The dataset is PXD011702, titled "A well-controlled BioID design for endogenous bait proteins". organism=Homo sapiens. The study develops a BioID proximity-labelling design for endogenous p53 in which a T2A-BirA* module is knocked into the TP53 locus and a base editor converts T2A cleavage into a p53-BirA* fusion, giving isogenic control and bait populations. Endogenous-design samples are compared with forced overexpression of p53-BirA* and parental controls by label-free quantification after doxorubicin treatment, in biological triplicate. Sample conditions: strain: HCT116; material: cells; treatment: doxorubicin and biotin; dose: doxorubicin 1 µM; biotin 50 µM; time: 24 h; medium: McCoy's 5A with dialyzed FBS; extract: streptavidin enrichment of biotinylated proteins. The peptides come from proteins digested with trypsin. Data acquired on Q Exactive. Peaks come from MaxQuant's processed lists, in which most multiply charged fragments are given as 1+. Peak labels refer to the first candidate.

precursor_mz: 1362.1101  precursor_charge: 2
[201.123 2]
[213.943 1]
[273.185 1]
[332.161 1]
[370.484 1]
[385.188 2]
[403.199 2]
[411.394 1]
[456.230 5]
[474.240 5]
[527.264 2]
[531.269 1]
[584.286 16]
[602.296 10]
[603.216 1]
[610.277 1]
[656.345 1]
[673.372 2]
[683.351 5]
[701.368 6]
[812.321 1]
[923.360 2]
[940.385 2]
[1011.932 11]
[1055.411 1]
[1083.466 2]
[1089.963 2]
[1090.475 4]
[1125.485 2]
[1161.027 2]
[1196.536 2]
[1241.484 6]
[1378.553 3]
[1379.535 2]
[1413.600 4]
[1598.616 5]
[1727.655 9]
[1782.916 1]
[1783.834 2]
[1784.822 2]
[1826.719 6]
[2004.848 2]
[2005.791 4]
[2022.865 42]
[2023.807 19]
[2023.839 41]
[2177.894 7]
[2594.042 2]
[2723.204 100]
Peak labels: 201.123 b2 | 332.161 b3 | 385.188 b4-H2O | 403.199 b4 | 456.230 b5-H2O | 474.240 b5 | 527.264 b6-H2O | 584.286 b7-H2O | 602.296 b7 | 610.277 y4 | 673.372 a8 | 683.351 b8-H2O | 701.368 b8 | 812.321 y6 | 923.360 y7-NH3 | 940.385 y7 | 1011.932 y17++ | 1055.411 y8 | 1089.963 y19++ | 1125.485 y20++ | 1161.027 y21++ | 1196.536 y22++ | 1241.484 y10 | 1378.553 y11 | 1598.616 y13 | 1727.655 y14 | 1783.834 b18 | 1826.719 y15 | 2004.848 y17-H2O | 2005.791 y17-NH3 | 2022.865 y17 | 2723.204 parent
Putative IDs: {"SIMAAAGVPVVEGYHGEDQSDQC(cys)LK": "85%"}
Calculated mass: 2722.2037 Da; Precursor error: +0.7 ppm; Explained intensity: 74%; Backbone bonds with an ion: 16 of 24; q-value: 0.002; Protein match: Methylcrotonoyl-CoA carboxylase subunit alpha, mitochondrial (MCCC1, Q96RQ3); Protein's organism: Homo sapiens; Measured neutral mass: 2722.206 Da; Order not shown by the fragments: S1-I2, P9-V10, G13-Y14, G16-E17, S20-D21, Q22-K25